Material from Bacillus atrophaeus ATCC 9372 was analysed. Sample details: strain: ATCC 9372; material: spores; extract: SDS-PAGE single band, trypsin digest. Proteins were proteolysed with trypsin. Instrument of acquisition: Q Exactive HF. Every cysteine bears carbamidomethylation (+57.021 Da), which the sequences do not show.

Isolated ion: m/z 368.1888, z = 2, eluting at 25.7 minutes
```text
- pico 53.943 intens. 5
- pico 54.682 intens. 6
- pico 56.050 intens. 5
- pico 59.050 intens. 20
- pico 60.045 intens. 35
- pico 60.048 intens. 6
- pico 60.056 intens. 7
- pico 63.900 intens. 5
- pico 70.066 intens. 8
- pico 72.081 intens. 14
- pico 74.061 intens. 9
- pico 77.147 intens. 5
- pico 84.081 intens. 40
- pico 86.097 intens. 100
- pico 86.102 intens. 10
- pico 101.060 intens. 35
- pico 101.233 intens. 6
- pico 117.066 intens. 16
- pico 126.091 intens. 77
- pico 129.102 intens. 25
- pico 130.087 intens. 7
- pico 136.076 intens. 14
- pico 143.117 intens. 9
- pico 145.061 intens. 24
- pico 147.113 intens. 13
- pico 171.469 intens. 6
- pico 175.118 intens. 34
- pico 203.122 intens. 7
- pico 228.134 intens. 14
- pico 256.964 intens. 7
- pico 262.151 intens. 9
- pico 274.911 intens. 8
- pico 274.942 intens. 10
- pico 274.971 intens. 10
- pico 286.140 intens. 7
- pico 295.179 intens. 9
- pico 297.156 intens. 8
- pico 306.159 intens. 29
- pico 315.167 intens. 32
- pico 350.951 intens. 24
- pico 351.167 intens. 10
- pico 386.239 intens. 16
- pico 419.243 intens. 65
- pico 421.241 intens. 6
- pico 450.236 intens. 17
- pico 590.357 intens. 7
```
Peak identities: {"147.113": "y1", "351.167": "y3", "450.236": "y4", "286.140": "b3", "129.102": "y1-H2O", "130.087": "y1-NH3", "386.239": "y4-CH4SO", "145.061": "a2", "72.081": "imm. V", "84.081": "imm. K-NH3", "86.097": "imm. L/I"}
Leading candidate: DGIVGM(+15.99)K (0.90)
Modifications: oxidation on M6; Mass error: -0.3 ppm; Intensity explained: 33%; Cleavages seen: 3 of 6; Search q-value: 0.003; Precursor neutral mass: 734.363 Da; Order not fixed by the main ion series: D1-I3, G5-M6